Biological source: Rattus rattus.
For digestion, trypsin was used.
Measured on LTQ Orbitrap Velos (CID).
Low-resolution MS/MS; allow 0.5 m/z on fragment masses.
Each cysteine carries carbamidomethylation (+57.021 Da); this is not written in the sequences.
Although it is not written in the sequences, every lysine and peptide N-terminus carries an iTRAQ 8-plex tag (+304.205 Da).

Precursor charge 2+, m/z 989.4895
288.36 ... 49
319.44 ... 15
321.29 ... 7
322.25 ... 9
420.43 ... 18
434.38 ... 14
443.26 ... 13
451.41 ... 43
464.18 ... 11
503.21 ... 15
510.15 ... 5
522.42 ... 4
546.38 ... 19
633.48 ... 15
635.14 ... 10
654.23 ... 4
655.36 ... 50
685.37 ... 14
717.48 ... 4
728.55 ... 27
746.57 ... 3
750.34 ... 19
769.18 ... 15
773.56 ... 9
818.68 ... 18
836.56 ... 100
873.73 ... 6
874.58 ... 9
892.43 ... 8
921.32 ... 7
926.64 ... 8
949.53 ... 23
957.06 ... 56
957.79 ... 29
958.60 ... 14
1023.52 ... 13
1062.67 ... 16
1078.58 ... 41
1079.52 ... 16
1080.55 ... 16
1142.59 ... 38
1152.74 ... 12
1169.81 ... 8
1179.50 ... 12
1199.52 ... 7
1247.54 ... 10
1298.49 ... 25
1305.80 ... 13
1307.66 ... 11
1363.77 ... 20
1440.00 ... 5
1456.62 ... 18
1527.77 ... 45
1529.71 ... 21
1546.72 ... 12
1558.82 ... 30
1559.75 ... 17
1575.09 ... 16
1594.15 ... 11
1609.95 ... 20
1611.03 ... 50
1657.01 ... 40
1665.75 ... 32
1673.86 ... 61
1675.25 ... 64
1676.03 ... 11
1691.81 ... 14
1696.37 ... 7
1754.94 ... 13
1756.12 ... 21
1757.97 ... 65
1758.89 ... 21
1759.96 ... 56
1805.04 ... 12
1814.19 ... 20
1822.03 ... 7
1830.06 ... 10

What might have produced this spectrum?
DM(ox)NQFGEGEQAK (strong, 95%)

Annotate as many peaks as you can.
ion	m/z
y1	451.41
y2	522.42
y5	836.56
y8	1169.81
y11	1558.82
b1	420.43
b7	1142.59
b8	1199.52
b10	1456.62
b11	1527.77
y1-NH3	434.38
y3-NH3	633.48
y8-NH3	1152.74
y11 iso1	1559.75

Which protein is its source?
Vigilin (Hdlbp, Q9Z1A6, Rattus norvegicus), residues 91 to 102.

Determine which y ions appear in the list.
y1, y2, y5, y8 and y11.

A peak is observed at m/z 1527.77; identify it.
The identity of the m/z 1527.77 peak is b11: the first 11 residues (DMNQFGEGEQA), charge 1+.

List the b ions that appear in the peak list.
b1, b7, b8, b10 and b11.